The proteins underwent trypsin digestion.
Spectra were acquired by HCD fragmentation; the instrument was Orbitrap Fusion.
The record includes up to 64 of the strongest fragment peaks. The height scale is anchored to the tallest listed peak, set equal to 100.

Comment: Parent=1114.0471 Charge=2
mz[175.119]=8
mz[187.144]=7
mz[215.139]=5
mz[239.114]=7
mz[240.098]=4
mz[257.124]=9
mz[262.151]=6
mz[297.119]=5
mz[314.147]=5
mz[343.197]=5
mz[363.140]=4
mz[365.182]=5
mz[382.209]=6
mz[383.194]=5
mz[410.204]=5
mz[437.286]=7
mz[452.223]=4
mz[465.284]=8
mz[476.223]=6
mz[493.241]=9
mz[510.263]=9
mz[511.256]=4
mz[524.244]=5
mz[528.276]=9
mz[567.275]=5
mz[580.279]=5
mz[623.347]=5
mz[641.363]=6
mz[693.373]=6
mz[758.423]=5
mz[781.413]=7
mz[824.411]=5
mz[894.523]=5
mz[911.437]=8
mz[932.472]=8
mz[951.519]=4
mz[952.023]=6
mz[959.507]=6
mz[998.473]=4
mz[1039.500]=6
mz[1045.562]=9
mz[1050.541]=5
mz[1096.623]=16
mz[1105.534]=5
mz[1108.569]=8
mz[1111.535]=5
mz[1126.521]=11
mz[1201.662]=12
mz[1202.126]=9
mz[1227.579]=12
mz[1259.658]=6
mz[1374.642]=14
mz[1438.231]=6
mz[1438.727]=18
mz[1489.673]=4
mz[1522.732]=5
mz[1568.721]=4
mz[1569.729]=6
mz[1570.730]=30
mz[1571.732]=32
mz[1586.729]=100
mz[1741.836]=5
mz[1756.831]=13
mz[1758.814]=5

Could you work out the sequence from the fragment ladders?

The neutral mass of the precursor (m/z 1114.0471, 2+) is 2226.080 Da.

From the C-terminus, the y series, with water plus one proton (19.018) as its origin:
y1 175.119: +156.101 = R
y? 824.411: +649.292 = a stretch of undetermined residues
y? 911.437: +87.026 = S
y? 1039.500: +128.063 = Q
y? 1126.521: +87.021 = S
y? 1227.579: +101.058 = T
y? 1374.642: +147.063 = F
y? 1489.673: +115.031 = D
y? 1586.729: +97.056 = P
y? 1756.831: +170.102 = tentatively A + V, or G + L/I, order unknown
Spacing between the final y ion and MH+: 470.26 = a stretch of undetermined residues

Reading the b ions from the N-terminus, with a proton (1.007) as the start:
b2 215.139: +214.132 = tentatively L/I + T, order unknown
b3 343.197: +128.058 = Q
b5 528.276: +185.079 = tentatively A + N, or G + Q, order unknown
b6 641.363: +113.087 = L/I

The complement of y 1756.831 lies 128.07 from b 343.197: Q
The complement of y 1756.831 lies 57.01 from b 528.276: G

Putting the steps together: (214.132 Da)QQGLPDFTSQS(649.292 Da)R. This is not a full sequence. L is written for L/I.

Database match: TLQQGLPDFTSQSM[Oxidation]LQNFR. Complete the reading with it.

- TL: calculated 214.132, observed 214.132
- M[Oxidation]LQNF: calculated 649.289, observed 649.292
Peptide mass: 2226.074 Da (calculated).

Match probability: 99%
Matched peaks:
y1 175.119
a2 187.144
b2 215.139
int(QQ) 257.124
int(QQG) 314.147
b3 343.197
int(GLPD) 383.194
b5-H2O 510.263
b5-NH3 511.256
b5 528.276
b6-H2O 623.347
b6 641.363
y6 824.411
y7 911.437
y17-NH3++ 998.473
y8 1039.500
precursor-NH3++ 1105.534
y9 1126.521
y10 1227.579
y11 1374.642
y12 1489.673
y13-CH4SO 1522.732
y13-H2O 1568.721
y13-H2O isotope 1569.729
y13 1586.729
y15 1756.831